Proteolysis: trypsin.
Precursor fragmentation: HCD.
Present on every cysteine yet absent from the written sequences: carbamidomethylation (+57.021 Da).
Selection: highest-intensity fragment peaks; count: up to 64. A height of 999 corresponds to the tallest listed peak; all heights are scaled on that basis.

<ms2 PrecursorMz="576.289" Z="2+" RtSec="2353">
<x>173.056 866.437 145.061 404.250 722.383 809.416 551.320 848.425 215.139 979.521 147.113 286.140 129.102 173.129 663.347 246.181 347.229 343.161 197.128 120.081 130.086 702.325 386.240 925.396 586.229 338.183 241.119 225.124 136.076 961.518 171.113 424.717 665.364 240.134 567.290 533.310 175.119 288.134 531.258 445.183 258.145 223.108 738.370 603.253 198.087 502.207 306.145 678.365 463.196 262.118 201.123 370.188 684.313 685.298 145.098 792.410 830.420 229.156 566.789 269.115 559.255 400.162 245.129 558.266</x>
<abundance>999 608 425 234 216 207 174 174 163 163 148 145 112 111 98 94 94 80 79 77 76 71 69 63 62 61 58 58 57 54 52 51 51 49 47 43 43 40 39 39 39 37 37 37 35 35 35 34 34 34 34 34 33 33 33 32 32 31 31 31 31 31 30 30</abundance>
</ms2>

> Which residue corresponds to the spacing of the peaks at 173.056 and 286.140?
That is a gap of 113.084, so it matches leucine or isoleucine (L/I) (residue mass 113.084).

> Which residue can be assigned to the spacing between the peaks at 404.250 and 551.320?
The two peaks differ by 147.070; this matches phenylalanine (F), residue mass 147.068.

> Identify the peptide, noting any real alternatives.
[Carbamyl]-ELGSGNFGTVK, 99%

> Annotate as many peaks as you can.
120.081: imm. F, 129.102: y1-H2O, 130.086: y1-NH3, 145.061: a1, 147.113: y1, 171.113: LG internal, 173.056: b1, 173.129: TV-CO internal, 201.123: TV internal, 229.156: y2-NH3, 246.181: y2, 258.145: a2, 262.118: NF internal, 286.140: b2, 288.134: FGT-H2O internal, 306.145: FGT internal, 343.161: b3, 347.229: y3, 386.240: y4-H2O, 404.250: y4, 424.717: y9-H2O++, 533.310: y5-H2O, 551.320: y5, 665.364: y6, 722.383: y7, 809.416: y8, 848.425: y9-H2O, 866.437: y9, 961.518: y10-H2O, 979.521: y10